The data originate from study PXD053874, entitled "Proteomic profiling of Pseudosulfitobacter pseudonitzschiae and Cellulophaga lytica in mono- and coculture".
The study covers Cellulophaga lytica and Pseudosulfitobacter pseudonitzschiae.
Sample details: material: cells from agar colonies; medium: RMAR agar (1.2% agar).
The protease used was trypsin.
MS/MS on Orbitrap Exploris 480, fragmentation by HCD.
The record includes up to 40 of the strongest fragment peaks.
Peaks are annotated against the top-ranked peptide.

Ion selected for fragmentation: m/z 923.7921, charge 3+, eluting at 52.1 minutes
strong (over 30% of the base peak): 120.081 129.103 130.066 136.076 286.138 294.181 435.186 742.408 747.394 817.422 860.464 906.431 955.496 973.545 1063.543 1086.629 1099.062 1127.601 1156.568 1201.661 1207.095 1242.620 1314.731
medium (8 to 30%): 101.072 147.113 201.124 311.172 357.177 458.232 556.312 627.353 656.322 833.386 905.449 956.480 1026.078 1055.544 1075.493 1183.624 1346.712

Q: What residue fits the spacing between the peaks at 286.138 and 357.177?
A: The two peaks differ by 71.039; this matches alanine (A), residue mass 71.037.

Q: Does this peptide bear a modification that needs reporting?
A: No, nothing to report.

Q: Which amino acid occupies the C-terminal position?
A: Lysine, K.

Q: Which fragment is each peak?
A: 147.113 is y1 +K, 294.181 is y2 +F, 556.312 is y4 +YV, 956.480 is y8, 1055.544 is y9 +V, 1183.624 is y10 +K, 1346.712 is y11 +Y, 817.422 is y14++ +SSL, 955.496 is y16++ +YI, 1063.543 is y18++ +SE, 1099.062 is y19++ +A, 1156.568 is y20++ +D, 1207.095 is y21++ +T, 1242.620 is y22++ +A, 286.138 is b3 +GDL, 357.177 is b4 +A, 458.232 is b5 +T, 129.103 is y1-H2O, 201.124 is int IS, 435.186 is int GVDY, 120.081 is immonium F, 136.076 is immonium Y

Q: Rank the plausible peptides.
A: GDLATDASEYISSLYKVEGVDYVFK (confident, 99%)

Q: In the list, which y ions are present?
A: y1, y2, y4, y8, y9, y10, y11, y14, y16, y18, y19, y20, y21 and y22.